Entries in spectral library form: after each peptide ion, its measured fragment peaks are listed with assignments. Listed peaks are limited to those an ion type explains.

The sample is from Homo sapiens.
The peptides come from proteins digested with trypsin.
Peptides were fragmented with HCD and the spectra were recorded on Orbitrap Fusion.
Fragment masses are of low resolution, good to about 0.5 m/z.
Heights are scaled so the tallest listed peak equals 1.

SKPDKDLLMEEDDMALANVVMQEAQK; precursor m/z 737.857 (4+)
129.1 0.655 = y1-H2O
147.1 0.142 = y1
216.2 0.233 = b2
258.2 0.870 = y2-NH3
346.3 0.179 = y3
475.3 0.181 = y4
586.3 0.247 = y5-NH3
603.3 0.204 = y5
734.4 0.814 = y6
735.4 0.348 = y6 M+1
758.8 0.304 = b13++
824.6 0.374 = b14++
833.4 0.976 = y7
834.4 0.496 = y7 M+1
860.2 1.000 = b15++
916.7 0.353 = b16++
932.5 0.166 = y8
1009.1 0.354 = b18++
1046.5 0.226 = y9
1047.6 0.128 = y9 M+1
1058.7 0.126 = b19++
Match probability: 0.99

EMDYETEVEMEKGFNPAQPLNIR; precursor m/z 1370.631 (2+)
175.1 0.526 = y1
261.3 0.291 = b2
288.3 0.393 = y2
376.1 0.272 = b3
612.5 1.000 = y5
898.4 0.305 = b7
908.5 0.712 = y8
1022.6 0.362 = y9
1226.8 0.876 = y11
1354.8 0.332 = y12
1361.4 0.555 = precursor-H2O++
Match probability: 0.99

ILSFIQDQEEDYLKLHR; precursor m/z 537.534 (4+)
175.1 0.687 = y1
199.2 0.885 = a2
227.2 0.801 = b2
312.2 0.398 = y2
314.1 0.398 = b3
425.3 0.658 = y3
461.3 0.494 = b4
528.5 0.465 = y8-H2O++
553.4 0.456 = y4
601.9 0.959 = y9++
666.4 0.490 = y5
723.5 1.000 = y11++
Match probability: 0.99

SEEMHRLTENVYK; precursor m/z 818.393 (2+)
129.1 0.348 = y1-H2O
136.1 0.252 = immonium Y
147.1 0.410 = y1
217.1 0.126 = b2
292.2 0.110 = y2-H2O
310.2 0.773 = y2
346.2 0.132 = b3
409.3 0.122 = y3
506.4 0.147 = y4-NH3
523.4 0.154 = y4
614.5 1.000 = b10++
646.1 0.192 = y10++
664.0 0.835 = b11++
710.6 0.124 = y11++
745.5 0.217 = b12++
770.4 0.114 = b6
809.7 0.405 = precursor-H2O++
1113.5 0.174 = b9
1227.6 0.282 = b10
1228.6 0.143 = b10 M+1
1298.6 0.274 = a11
1326.6 0.376 = b11
1327.7 0.218 = b11 M+1
1489.7 0.165 = b12
Match probability: 0.99